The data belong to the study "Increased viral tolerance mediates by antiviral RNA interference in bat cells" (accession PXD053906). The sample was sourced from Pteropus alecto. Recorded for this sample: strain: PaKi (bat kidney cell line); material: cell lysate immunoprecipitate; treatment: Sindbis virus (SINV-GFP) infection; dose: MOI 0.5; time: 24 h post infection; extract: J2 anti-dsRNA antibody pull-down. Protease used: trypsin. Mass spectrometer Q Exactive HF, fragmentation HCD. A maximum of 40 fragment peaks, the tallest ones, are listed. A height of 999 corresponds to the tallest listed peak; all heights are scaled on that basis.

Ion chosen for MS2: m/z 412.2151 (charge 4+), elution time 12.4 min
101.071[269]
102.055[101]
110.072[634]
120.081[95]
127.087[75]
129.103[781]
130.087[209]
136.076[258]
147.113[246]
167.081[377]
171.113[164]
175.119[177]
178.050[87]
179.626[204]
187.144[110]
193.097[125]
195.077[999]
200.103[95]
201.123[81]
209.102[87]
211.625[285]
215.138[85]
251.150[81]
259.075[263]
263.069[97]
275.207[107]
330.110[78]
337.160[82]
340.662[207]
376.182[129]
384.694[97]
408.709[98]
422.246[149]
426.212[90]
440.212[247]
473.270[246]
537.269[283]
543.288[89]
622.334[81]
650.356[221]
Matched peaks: y1 (147.113); y2 (275.207); y3 (422.246); y3++ (211.625); y4 (537.269); y5 (650.356); y9++ (543.288); y1-H2O (129.103); y1-NH3 (130.087); y3-CH4SO++ (179.626); y4-CH4SO (473.270); b2-NH3 (259.075); b3-NH3 (330.110); b6-H2O++ (340.662); b7-H2O++ (376.182); b8-H2O++ (440.212); a1 (101.071); internal TL-CO (187.144); internal AQ (200.103); internal HA (209.102); internal TL (215.138); internal LH (251.150); internal DM(ox) (263.069); internal HAQ (337.160); immonium H (110.072)
ID: QM(ox)ATLHAQVIDM(ox)KK, fairly confident
Elemental formula: C69H120N20O22S2
Monoisotopic mass: 1644.8327 Da
Error: -0.9 ppm
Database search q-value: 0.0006
Protein's organism: Pteropus alecto
Order not shown by the fragments: Q1-L5, H6-V9